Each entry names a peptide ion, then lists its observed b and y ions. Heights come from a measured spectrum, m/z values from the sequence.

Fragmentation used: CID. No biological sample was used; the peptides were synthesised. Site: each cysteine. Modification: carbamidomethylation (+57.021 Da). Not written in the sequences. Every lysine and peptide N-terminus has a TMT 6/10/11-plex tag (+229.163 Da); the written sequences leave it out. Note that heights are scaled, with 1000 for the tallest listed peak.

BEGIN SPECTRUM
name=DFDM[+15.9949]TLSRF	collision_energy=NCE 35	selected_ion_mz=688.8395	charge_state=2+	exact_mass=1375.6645
idx  m/z  norm. int.  assignment
1  1055.492  40  b7
2  1032.482  100  y8
3  968.460  130  b6
4  885.413  30  y7
5  855.376  60  b5
6  770.387  490  y6
7  754.328  30  b4
8  623.351  40  y5
9  607.292  1000  b3
10  606.300  360  b8++
11  522.303  40  y4
12  492.266  40  b2
13  409.219  20  y3
14  345.197  130  b1
15  322.187  10  y2
END SPECTRUM

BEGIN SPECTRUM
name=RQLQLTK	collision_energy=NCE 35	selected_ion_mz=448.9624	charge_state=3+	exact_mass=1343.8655
idx  m/z  norm. int.  assignment
1  969.604  10  b6
2  959.609  20  y6
3  868.557  40  b5
4  831.550  50  y5
5  755.473  50  b4
6  718.466  70  y4
7  627.414  60  b3
8  590.407  640  y3
9  514.330  60  b2
10  485.306  100  b6++
11  480.308  80  y6++
12  477.323  1000  y2
13  434.782  840  b5++
14  416.279  220  y5++
15  386.271  180  b1
16  378.240  560  b4++
17  376.276  660  y1
18  359.737  80  y4++
19  314.211  160  b3++
20  295.707  30  y3++
21  257.669  150  b2++
22  239.165  50  y2++
23  193.639  30  b1++
24  188.642  20  y1++
END SPECTRUM

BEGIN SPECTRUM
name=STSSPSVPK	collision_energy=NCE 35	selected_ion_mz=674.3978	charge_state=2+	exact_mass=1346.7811
idx  m/z  norm. int.  assignment
1  1031.593  40  y8
2  972.520  20  b8
3  930.546  90  y7
4  875.467  420  b7
5  843.514  120  y6
6  776.399  170  b6
7  756.482  340  y5
8  689.367  20  b5
9  659.429  260  y4
10  592.314  370  b4
11  572.397  110  y3
12  516.300  20  y8++
13  505.282  130  b3
14  473.328  1000  y2
15  422.260  10  y6++
16  418.250  60  b2
17  378.744  10  y5++
18  376.276  210  y1
19  317.202  90  b1
END SPECTRUM

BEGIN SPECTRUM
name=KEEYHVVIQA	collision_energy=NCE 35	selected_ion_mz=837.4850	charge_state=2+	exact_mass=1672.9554
idx  m/z  norm. int.  assignment
1  1456.856  10  b8
2  1343.772  10  b7
3  1244.704  30  b6
4  1145.635  40  b5
5  1087.542  20  y9
6  1008.577  30  b4
7  845.513  20  b3
8  792.961  680  b9++
9  728.932  690  b8++
10  716.471  30  b2
11  672.390  1000  b7++
12  666.393  20  y6
13  622.856  530  b6++
14  587.428  50  b1
15  573.321  310  b5++
16  544.275  20  y9++
17  331.198  30  y3
END SPECTRUM

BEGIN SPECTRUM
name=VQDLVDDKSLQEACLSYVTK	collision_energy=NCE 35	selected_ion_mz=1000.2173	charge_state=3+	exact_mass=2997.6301
idx  m/z  norm. int.  assignment
1  1900.043  30  b13
2  1699.963  30  b11
3  1627.856  40  y12
4  1571.905  20  b10
5  1540.824  50  y11
6  1458.820  50  b9
7  1427.740  120  y10
8  1371.788  40  b8
9  1335.707  200  y19++
10  1312.188  90  b19++
11  1299.682  190  y9
12  1271.677  170  y18++
13  1261.664  410  b18++
14  1214.164  1000  y17++
15  1212.130  130  b17++
16  1170.639  310  y8
17  1157.622  90  y16++
18  1130.598  270  b16++
19  1108.088  140  y15++
20  1099.602  380  y7
21  1087.082  380  b15++
22  1050.574  840  y14++
23  1030.540  450  b14++
24  1014.531  570  b7
25  993.061  130  y13++
26  950.525  440  b13++
27  939.571  250  y6
28  915.006  670  b12++
29  899.504  590  b6
30  850.485  480  b11++
31  826.487  490  y5
32  814.432  50  y12++
33  786.456  180  b10++
34  784.477  190  b5
35  770.916  20  y11++
36  739.455  290  y4
37  729.914  150  b9++
38  714.374  70  y10++
39  686.398  160  b8++
40  685.408  180  b4
41  650.344  20  y9++
42  585.823  20  y8++
43  576.392  280  y3
44  572.324  690  b3
45  477.323  360  y2
46  457.297  170  b2
47  376.276  230  y1
48  329.239  130  b1
END SPECTRUM

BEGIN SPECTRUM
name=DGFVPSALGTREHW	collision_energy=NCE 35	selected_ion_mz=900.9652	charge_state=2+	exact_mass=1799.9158
idx  m/z  norm. int.  assignment
1  1459.774  20  b12
2  1456.733  270  y13
3  1399.712  40  y12
4  1330.732  20  b11
5  1252.643  140  y11
6  1174.631  20  b10
7  1153.575  1000  y10
8  1073.583  20  b9
9  1056.522  50  y9
10  1016.561  100  b8
11  969.490  40  y8
12  903.477  30  b7
13  832.440  240  b6
14  798.920  490  b13++
15  785.369  400  y6
16  745.408  30  b5
17  730.391  130  b12++
18  728.347  80  y5
19  700.359  20  y12++
20  665.869  110  b11++
21  648.355  490  b4
22  627.300  20  y4
23  626.825  10  y11++
24  577.291  20  y10++
25  549.287  480  b3
26  471.199  10  y3
27  402.219  100  b2
28  345.197  200  b1
29  342.156  20  y2
END SPECTRUM

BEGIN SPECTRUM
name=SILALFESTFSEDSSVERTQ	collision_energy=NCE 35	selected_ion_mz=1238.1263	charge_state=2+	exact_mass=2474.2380
idx  m/z  norm. int.  assignment
1  1932.882  542  y17
2  1861.845  407  y16
3  1843.916  51  b15
4  1748.761  1000  y15
5  1669.852  34  b13
6  1601.693  593  y14
7  1554.825  34  b12
8  1472.650  1000  y13
9  1425.783  34  b11
10  1385.618  322  y12
11  1338.751  51  b10
12  1284.570  34  y11
13  1191.682  68  b9
14  1165.092  237  b19++
15  1137.502  85  y10
16  1114.568  322  b18++
17  1090.635  305  b8
18  1080.029  51  y19++
19  1050.470  136  y9
20  1023.487  186  y18++
21  1003.603  831  b7
22  966.945  17  y17++
23  931.426  17  y16++
24  874.560  475  b6
25  806.400  85  y7
26  727.492  966  b5
27  632.336  17  y5
28  614.407  983  b4
29  543.370  712  b3
30  430.286  322  b2
END SPECTRUM

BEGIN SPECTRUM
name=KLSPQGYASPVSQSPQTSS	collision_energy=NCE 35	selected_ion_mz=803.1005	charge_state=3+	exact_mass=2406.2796
idx  m/z  norm. int.  assignment
1  1175.554  10  y12
2  1108.110  30  b17++
3  1104.517  60  y11
4  1057.586  130  b16++
5  1017.485  130  y10
6  1012.656  20  b5
7  993.557  10  b15++
8  945.030  1000  b14++
9  920.432  40  y9
10  901.514  500  b13++
11  884.597  20  b4
12  837.485  100  b12++
13  821.364  100  y8
14  787.544  40  b3
15  744.435  30  b10++
16  734.332  130  y7
17  700.512  50  b2
18  695.908  350  b9++
19  652.392  200  b8++
20  616.874  50  b7++
21  606.273  140  y6
22  587.428  30  b1
23  535.342  10  b6++
24  519.241  130  y5
25  506.831  30  b5++
26  394.276  20  b3++
27  350.760  10  b2++
END SPECTRUM

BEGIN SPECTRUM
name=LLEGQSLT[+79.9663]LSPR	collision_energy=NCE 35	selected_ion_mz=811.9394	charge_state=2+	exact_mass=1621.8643
idx  m/z  norm. int.  assignment
1  1448.760  180  b11
2  1351.707  130  b10
3  1280.625  200  y11
4  1264.675  240  b9
5  1167.541  240  y10
6  1151.591  50  b8
7  1038.498  290  y9
8  981.477  50  y8
9  970.577  210  b7
10  857.493  90  b6
11  853.418  80  y7
12  770.461  460  b5
13  766.386  330  y6
14  653.302  80  y5
15  642.402  120  b4
16  640.816  180  y11++
17  585.381  580  b3
18  584.274  80  y10++
19  519.753  40  y9++
20  491.242  90  y8++
21  472.288  1000  y4
22  456.338  230  b2
23  427.213  50  y7++
24  383.697  40  y6++
25  359.204  510  y3
26  343.254  360  b1
27  272.172  400  y2
END SPECTRUM

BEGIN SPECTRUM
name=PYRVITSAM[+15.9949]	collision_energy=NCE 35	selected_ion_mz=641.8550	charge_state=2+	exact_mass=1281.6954
idx  m/z  norm. int.  assignment
1  1117.657  140  b8
2  1046.620  50  b7
3  959.588  80  b6
4  956.487  20  y8
5  858.540  150  b5
6  793.424  10  y7
7  745.456  40  b4
8  646.387  20  b3
9  559.332  1000  b8++
10  538.254  30  y5
11  523.813  210  b7++
12  490.286  10  b2
13  480.297  90  b6++
14  429.774  80  b5++
15  425.170  50  y4
16  373.232  20  b4++
17  324.122  60  y3
18  237.090  40  y2
END SPECTRUM

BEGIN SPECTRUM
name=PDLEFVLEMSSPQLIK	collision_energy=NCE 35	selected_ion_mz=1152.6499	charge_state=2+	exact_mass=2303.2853
idx  m/z  norm. int.  assignment
1  1978.077  13  y15
2  1929.024  171  b15
3  1863.050  224  y14
4  1815.940  92  b14
5  1749.966  66  y13
6  1702.856  79  b13
7  1620.923  211  y12
8  1574.797  39  b12
9  1477.745  145  b11
10  1473.855  171  y11
11  1390.713  368  b10
12  1374.786  579  y10
13  1303.681  592  b9
14  1261.702  513  y9
15  1172.640  790  b8
16  1132.660  737  y8
17  1043.597  619  b7
18  1001.619  619  y7
19  989.542  276  y15++
20  932.029  750  y14++
21  930.513  960  b6
22  914.587  500  y6
23  875.487  39  y13++
24  831.445  724  b5
25  827.555  1000  y5
26  810.965  79  y12++
27  737.431  53  y11++
28  730.502  92  y4
29  687.897  66  y10++
30  684.377  671  b4
31  631.355  13  y9++
32  602.444  250  y3
33  566.833  53  y8++
34  555.334  434  b3
35  489.360  250  y2
36  442.250  684  b2
37  376.276  737  y1
END SPECTRUM

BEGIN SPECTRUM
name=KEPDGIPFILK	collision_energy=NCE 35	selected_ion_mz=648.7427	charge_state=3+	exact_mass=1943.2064
idx  m/z  norm. int.  assignment
1  1228.750  40  y9
2  1098.656  310  b6
3  1016.671  300  y7
4  985.572  50  b5
5  959.649  10  y6
6  928.550  40  b4
7  846.565  1000  y5
8  784.976  100  b10++
9  749.512  150  y4
10  728.434  230  b9++
11  716.471  40  b2
12  671.892  260  b8++
13  602.444  330  y3
14  598.358  110  b7++
15  587.428  20  b1
16  549.832  900  b6++
17  493.290  490  b5++
18  489.360  450  y2
19  464.779  940  b4++
20  423.786  190  y5++
21  407.265  20  b3++
22  376.276  240  y1
23  375.260  10  y4++
24  358.739  230  b2++
25  294.218  20  b1++
26  245.184  90  y2++
END SPECTRUM